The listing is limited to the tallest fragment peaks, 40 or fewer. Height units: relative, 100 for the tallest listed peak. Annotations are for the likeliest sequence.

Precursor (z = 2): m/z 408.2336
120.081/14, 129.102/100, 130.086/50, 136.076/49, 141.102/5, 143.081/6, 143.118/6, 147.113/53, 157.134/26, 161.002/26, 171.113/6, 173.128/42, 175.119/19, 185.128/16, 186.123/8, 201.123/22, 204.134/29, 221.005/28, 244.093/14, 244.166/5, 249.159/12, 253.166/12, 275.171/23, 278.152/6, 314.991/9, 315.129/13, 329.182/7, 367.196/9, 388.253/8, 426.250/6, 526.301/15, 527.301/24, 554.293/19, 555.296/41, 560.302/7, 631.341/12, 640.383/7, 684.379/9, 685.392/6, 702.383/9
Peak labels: 129.102 y1-H2O; 130.086 y1-NH3; 147.113 y1; 157.134 a2; 185.128 b2; 186.123 y2-H2O; 204.134 y2; 244.093 int. AGD; 275.171 y3; 315.129 int. AAGD; 388.253 y4; 560.302 y6; 631.341 y7; 702.383 y8
Candidate: IAAGDIAGK, probability 99%
Mods: none
Explained intensity: 47%
Bond coverage: 7 of 8
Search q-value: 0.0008
From protein: RNB-like family protein (TDE_1371, Q73MY5)
Residues: 533-541
Measured neutral mass: 814.453 Da
Residues the ladder does not order: G4-D5

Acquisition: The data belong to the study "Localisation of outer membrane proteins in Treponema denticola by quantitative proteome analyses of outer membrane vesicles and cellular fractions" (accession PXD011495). organism=Treponema denticola ATCC 35405. Sample details: strain: ATCC 35405. The protease used was trypsin. The spectra were recorded on Q Exactive.